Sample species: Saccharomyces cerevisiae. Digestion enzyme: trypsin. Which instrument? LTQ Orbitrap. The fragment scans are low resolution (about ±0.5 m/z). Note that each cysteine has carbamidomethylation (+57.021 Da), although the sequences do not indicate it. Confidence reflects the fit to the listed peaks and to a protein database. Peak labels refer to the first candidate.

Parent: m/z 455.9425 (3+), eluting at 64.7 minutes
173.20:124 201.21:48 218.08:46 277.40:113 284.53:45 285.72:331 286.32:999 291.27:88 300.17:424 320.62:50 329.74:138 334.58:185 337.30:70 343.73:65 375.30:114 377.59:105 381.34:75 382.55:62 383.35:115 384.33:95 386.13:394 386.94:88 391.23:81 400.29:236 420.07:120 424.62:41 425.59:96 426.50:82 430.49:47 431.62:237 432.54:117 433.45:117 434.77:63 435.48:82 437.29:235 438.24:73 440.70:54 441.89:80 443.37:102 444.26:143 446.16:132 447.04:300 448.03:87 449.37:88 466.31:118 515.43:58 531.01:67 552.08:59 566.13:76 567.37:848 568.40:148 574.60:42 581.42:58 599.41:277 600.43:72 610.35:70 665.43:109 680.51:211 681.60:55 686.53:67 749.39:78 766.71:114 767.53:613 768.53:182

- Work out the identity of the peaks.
  y3 (337.30); y4 (466.31); y5 (567.37); y6 (680.51); y7 (767.53); b5 (599.41); b5++ (300.17); b6 (686.53); b6++ (343.73); b7++ (400.29); b9++ (515.43); b5-H2O (581.42); b7-H2O++ (391.23); b8-H2O++ (441.89); y5 isotope (568.40); b5 isotope (600.43); y6 isotope (681.60); y7 isotope (768.53)

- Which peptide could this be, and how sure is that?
  HK(+6)DLVSITELAK(+6)
Reliability: confident

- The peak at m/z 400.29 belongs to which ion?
  You are looking at b7++ at m/z 400.29, which corresponds to the first 7 residues (HKDLVSI), charge 2+.

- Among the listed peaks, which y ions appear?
  y3, y4, y5, y6 and y7.

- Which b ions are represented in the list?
  b5, b6, b7 and b9.

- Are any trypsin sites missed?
  Missed sites: 0.